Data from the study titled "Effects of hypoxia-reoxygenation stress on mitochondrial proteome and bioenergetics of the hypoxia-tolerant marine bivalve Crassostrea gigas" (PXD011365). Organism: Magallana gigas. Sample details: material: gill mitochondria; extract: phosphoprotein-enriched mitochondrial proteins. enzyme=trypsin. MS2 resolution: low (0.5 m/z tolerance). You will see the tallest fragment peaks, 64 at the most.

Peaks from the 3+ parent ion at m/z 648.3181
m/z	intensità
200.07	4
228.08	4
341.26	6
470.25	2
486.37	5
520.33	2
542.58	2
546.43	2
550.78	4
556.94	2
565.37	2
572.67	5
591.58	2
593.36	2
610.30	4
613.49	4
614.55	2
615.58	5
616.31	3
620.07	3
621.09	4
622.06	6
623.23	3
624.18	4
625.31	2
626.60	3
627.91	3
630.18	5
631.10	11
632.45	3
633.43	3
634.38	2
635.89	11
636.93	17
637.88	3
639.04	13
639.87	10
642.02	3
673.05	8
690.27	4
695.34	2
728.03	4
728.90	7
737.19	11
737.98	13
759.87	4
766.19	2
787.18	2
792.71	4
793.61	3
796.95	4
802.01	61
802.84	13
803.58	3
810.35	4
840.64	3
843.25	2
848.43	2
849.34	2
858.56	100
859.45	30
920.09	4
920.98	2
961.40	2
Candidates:
1) NLLEEDEEPQVKPSGMK [highly likely]
Mods: none
Formula: C82H135N21O31S
Theoretical neutral mass: 1941.9354 Da
Explained intensity: 43%
Backbone bonds with an ion: 5 of 16
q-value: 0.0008
Source protein: Ion transport domain-containing protein (A0A8W8JLH0)
Location: 31-47
Protein's organism: Magallana gigas
Measured neutral mass: 1941.932 Da
Order not shown by the fragments: N1-L2, D6-E7, E8-K17
Labelled peaks: 550.78 is y10^2+, 673.05 is y12^2+, 737.19 is y13^2+, 802.01 is y14^2+, 858.56 is y15^2+, 228.08 is b2, 341.26 is b3, 470.25 is b4, 200.07 is a2